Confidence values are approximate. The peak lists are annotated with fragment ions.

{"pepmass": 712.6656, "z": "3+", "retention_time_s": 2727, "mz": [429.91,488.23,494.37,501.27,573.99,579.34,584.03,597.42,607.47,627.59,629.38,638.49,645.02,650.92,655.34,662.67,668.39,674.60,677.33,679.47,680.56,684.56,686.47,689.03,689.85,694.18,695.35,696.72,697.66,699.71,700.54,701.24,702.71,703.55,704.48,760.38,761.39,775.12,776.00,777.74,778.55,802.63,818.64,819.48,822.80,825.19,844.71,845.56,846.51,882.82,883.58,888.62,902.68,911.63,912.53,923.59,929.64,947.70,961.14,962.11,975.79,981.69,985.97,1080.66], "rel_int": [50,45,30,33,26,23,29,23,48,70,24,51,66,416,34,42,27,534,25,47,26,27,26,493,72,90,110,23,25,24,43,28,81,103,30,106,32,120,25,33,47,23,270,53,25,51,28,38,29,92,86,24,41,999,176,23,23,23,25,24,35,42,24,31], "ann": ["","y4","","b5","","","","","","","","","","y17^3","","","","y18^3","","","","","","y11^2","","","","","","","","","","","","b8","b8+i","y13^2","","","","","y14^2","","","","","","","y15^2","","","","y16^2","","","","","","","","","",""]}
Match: DAKGESGDYPEEVRDAIER
Certainty: 0.99
Alternatives: none close
Elemental formula: C88H138N26O36
Bonds covered: 8 of 18
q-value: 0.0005
Observed mass: 2134.975 Da
Residues whose order the peaks leave open: G7-D8, Y9-D15, A16-R19

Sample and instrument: The sample: run type: fraction series; organism: Methanosaeta and Candidatus Velamenicoccus archaeovorus (enrichment culture); material: cells; medium: methanogenic medium with limonene as carbon source; fraction: gel slice 10. Proteolysis: trypsin. Recorded with CID fragmentation (instrument: LTQ Orbitrap Velos). Fragment masses are of low resolution, good to about 0.5 m/z.